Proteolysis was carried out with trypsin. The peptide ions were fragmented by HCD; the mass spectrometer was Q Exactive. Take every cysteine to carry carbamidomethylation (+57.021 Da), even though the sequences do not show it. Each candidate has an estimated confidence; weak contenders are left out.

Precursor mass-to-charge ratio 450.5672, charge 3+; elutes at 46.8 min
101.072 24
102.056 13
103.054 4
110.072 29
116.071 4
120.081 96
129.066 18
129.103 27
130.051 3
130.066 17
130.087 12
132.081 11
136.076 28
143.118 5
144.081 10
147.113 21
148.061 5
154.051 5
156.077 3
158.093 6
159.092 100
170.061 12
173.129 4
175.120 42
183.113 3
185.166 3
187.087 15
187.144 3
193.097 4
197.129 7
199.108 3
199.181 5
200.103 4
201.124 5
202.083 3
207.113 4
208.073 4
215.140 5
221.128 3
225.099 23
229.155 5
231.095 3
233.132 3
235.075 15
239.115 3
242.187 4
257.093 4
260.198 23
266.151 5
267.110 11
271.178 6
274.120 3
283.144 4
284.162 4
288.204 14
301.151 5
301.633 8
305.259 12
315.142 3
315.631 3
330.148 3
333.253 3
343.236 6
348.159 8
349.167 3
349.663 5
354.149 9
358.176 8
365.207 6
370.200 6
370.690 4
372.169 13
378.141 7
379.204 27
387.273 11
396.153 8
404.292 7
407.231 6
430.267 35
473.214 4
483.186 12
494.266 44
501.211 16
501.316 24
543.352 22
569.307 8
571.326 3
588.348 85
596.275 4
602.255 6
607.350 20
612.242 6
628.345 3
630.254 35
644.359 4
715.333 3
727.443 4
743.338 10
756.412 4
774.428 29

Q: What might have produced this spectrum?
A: {"FSHEEILSM[Oxidation]LK": "99%"}

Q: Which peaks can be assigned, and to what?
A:
* 120.08 = immonium F
* 494.27 = y4
* 630.25 = b5
* 430.27 = y4-CH4SO
* 110.07 = immonium H
* 129.10 = y1-H2O
* 260.20 = y2
* 543.35 = y5-CH4SO
* 147.11 = y1
* 607.35 = y5
* 501.21 = b4
* 372.17 = b3
* 102.06 = immonium E
* 130.09 = y1-NH3
* 483.19 = internal-SHEE
* 743.34 = b6
* 348.16 = internal-LSM[Oxidation]
* 396.15 = internal-HEE
* 378.14 = internal-HEE-H2O
* 343.24 = y3-CH4SO
* 407.23 = y3
* 612.24 = b5-H2O
* 602.26 = a5
* 473.21 = a4
* 242.19 = y2-H2O
* 207.11 = a2
* 315.63 = b5²⁺
* 330.15 = internal-LSM[Oxidation]-H2O